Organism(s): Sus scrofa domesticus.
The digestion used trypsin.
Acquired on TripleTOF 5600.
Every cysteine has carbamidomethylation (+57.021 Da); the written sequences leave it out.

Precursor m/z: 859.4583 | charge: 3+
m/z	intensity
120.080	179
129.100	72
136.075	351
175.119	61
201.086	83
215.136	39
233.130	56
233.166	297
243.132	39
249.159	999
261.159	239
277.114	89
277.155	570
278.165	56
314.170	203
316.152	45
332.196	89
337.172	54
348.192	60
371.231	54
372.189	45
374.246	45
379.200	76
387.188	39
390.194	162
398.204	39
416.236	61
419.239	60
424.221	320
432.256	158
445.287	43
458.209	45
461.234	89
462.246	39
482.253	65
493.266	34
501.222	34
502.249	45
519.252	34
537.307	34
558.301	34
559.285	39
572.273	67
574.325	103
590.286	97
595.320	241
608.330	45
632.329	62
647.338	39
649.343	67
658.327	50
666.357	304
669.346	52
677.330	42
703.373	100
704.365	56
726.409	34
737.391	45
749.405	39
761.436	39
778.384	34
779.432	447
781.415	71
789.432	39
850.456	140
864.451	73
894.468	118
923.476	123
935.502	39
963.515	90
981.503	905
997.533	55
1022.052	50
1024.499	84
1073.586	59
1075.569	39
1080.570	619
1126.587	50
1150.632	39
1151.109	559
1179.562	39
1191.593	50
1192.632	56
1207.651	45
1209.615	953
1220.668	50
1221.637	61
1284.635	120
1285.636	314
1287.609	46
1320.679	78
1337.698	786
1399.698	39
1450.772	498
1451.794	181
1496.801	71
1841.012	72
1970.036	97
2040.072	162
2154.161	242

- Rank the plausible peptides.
  * YLFLAELFELKEVSDLAYSGIR: 0.99

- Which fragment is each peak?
  249.159  a2
1209.615  y11
981.503  y9
1337.698  y12
1080.570  y10
277.155  b2
1450.772  y13
779.432  y7
136.075  Imm-Y
424.221  b3
666.357  y6
233.166  internal LF-28
595.320  y5
261.159  internal LF
314.170  internal LAE
120.080  Imm-F
2040.072  y18
432.256  y4
850.456  b7
894.468  y8
332.196  internal FLA
201.086  internal AE
1320.679  y12-17
1496.801  b12
781.415  y14-18(2+)
649.343  y6-17
482.253  y9-18(2+)
175.119  y1
1221.637  b10-18
348.192  internal LAY
1192.632  b21-18(2+)
997.533  b8
371.231  internal ELK
669.346  y12(2+)
1126.587  b9
1191.593  y11-18
316.152  internal EVS
737.391  b6
374.246  internal LFL
789.432  b13-18(2+)
387.188  internal SDLA
761.436  y7-18
1150.632  y20(2+)
537.307  b4

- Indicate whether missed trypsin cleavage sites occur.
  The sequence shows 1: after K11.